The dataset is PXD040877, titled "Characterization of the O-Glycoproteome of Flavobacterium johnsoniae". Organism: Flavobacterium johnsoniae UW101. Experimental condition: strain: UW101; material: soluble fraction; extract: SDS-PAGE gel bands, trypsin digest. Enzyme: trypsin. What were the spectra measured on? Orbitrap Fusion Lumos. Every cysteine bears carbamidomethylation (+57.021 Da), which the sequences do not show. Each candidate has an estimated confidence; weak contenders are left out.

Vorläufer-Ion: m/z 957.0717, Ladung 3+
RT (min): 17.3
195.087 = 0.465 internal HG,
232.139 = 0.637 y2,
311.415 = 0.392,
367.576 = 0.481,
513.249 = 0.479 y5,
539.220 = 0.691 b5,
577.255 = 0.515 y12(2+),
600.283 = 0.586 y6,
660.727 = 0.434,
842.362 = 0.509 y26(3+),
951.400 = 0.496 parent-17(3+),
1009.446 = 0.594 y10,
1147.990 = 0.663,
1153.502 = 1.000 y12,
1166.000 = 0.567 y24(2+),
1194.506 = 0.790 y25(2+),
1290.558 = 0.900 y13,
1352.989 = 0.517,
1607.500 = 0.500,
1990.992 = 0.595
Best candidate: SEQHGSSSGLSSSYGQHGSGSHQSSGHGR
Estimated confidence: probable
Calculated monoisotopic mass: 2868.2156 Da | Precursor mass error: -7.8 ppm | Matched intensity: 70% | Order not shown by the fragments: S1-Q3, S6-Q16, G18-S19, G20-Q23, S25-H27, G28-R29